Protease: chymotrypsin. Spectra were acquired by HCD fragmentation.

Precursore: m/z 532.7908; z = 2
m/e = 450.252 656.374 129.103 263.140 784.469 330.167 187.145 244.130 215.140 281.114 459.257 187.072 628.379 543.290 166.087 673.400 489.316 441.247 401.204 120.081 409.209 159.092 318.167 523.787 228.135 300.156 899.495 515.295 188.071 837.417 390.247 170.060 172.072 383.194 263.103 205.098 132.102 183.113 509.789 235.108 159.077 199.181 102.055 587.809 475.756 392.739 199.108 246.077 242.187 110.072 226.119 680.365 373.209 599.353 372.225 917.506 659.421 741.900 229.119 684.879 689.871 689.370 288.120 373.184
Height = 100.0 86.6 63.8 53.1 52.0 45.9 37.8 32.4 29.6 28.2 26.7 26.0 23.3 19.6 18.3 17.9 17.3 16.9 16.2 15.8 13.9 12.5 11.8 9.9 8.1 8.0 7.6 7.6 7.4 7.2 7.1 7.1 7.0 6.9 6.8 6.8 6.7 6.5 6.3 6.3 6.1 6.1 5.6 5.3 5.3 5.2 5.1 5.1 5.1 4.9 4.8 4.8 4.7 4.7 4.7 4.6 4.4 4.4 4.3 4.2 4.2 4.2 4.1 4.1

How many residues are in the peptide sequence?
Length: 9 residues.

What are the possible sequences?
1. SERGLLKDF (confidence 0.99)

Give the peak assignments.
imm E 102.055 | imm F 120.081 | y1 166.087 | internal LK 242.187 | internal KD 244.130 | y2-H2O 263.103 | y2 281.114 | b3 373.184 | b7 2+ 392.739 | y3 409.209 | b8-H2O 2+ 441.247 | b8 2+ 450.252 | a5 515.295 | precursor-H2O 2+ 523.787 | b5 543.290 | a6 628.379 | b6 656.374 | b7 784.469 | b8 899.495